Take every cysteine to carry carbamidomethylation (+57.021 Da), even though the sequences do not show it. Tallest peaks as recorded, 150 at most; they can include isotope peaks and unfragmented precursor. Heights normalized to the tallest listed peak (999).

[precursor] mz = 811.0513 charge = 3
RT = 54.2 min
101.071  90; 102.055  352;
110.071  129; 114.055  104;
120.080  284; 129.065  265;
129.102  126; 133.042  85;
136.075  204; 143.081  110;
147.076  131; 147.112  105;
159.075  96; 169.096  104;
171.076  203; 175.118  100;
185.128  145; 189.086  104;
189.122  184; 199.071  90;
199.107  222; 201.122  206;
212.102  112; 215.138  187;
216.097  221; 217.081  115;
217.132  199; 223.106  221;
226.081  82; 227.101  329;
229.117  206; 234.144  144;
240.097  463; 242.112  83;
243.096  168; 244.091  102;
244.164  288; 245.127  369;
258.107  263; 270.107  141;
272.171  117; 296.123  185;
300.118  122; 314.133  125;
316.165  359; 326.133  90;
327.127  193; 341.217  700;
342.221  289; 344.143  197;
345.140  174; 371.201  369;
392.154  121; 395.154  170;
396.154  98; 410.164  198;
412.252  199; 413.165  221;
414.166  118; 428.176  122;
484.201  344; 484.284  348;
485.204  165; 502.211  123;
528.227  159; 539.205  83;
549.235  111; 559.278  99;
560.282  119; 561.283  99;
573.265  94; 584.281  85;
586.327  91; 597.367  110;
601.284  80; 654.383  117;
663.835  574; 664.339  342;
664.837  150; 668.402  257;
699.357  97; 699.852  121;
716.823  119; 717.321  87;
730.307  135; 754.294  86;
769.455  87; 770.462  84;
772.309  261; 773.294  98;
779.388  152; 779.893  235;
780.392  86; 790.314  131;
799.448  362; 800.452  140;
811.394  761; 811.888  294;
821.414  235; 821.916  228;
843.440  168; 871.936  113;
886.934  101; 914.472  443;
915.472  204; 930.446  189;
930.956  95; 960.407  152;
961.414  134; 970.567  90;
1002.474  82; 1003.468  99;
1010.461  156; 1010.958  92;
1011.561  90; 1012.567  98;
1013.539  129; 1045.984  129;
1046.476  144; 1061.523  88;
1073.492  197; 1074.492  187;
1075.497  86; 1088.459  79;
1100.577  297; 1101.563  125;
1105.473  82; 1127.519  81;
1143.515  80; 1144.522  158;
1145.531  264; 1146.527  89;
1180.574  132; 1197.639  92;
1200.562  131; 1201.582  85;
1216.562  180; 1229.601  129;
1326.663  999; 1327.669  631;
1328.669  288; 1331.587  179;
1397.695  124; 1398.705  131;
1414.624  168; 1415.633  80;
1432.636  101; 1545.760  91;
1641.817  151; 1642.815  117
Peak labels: y1 +K = 147.11, y2 +S = 234.14, y3 +H = 371.20, y4 +I = 484.28, y5 +I = 597.37, y6 +A = 668.40, y7 +M = 799.45, y8 +D = 914.47, y9 +V = 1013.54, y10 +S = 1100.58, y11 +E = 1229.60, y12 +P = 1326.66, y12 2+ = 663.84, y13 +A = 1397.70, y13 2+ = 699.36, y15 +PF = 1641.82, y15 2+ = 821.41, y16 2+ +T = 871.94, b2 +EQ = 258.11, b3 +S = 345.14, b7 = 790.31, b10 +PFA = 1105.47, y1-H2O = 129.10, b2-H2O = 240.10, b3-H2O = 327.13, b4-H2O = 428.18, b7-H2O = 772.31, b7-NH3 = 773.29, b10-NH3 = 1088.46, a1 = 102.06, int. PES-H2O = 296.12, int. PES = 314.13, int. PFA = 316.17, int. PESVD = 528.23, Imm-Q = 101.07, Imm-H = 110.07, Imm-F = 120.08, y12 2+ iso1 = 664.34, y12 2+ iso2 = 664.84, y13 2+ iso1 = 699.85, y7 iso1 = 800.45, y15 2+ iso1 = 821.92, y8 iso1 = 915.47, y12 iso1 = 1327.67, y12 iso2 = 1328.67, y13 iso1 = 1398.71, y15 iso1 = 1642.82
Putative peptide: EQSTENTPFAPESVDMAIIHSK
Reliability: 99%
Alternative assignments: nothing close
Mods: none; Molecular formula: C104H163N27O38S; Matched intensity: 41%; Backbone bonds with an ion: 17 of 21; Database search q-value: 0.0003; From protein: Ubiquitin-associated protein 2-like isoform X1 (LOC116294621, A0A6P8HP15); Location: 313-334

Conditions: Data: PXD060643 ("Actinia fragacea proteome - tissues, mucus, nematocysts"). Sample organism: Actinia fragacea. The sample: extract: SDT buffer protein extract, trypsin digest. The protease used was trypsin. Source instrument: Q Exactive HF.